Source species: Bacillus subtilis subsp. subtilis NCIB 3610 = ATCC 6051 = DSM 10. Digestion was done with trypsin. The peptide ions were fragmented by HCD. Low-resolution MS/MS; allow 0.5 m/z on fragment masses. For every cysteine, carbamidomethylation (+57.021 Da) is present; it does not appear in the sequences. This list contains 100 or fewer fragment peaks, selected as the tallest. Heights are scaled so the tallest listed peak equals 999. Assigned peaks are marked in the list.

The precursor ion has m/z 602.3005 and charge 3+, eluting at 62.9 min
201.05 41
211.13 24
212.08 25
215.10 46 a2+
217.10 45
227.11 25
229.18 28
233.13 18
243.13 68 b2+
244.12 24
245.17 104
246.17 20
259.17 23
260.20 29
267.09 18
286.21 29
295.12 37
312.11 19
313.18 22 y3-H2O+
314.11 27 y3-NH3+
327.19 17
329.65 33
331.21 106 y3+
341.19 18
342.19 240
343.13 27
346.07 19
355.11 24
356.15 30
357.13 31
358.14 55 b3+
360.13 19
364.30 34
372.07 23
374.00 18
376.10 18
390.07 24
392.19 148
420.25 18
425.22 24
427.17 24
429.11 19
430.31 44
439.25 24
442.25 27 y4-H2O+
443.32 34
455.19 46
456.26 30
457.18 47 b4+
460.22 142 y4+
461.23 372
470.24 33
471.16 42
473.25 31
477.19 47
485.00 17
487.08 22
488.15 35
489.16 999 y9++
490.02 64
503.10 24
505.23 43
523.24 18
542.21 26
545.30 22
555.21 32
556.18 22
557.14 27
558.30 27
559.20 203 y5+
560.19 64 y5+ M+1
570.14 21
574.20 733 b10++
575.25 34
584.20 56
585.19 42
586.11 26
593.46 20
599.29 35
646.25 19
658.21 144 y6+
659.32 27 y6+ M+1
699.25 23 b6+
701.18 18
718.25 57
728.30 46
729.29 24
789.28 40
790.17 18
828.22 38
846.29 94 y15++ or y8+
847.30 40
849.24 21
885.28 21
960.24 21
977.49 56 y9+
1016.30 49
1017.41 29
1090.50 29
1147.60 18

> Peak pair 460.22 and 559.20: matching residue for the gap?
The difference is 98.98, which corresponds to valine (V), residue mass 99.07.

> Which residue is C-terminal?
Arginine, written R.

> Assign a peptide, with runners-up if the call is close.
LEDVLEEMGMVVEGVR
Match confidence: 99%

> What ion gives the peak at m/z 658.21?
m/z 658.21 is y6+: the last 6 residues (VVEGVR), charge 1+.

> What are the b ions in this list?
b2, b3, b4, b6 and b10.

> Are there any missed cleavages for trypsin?
None were missed.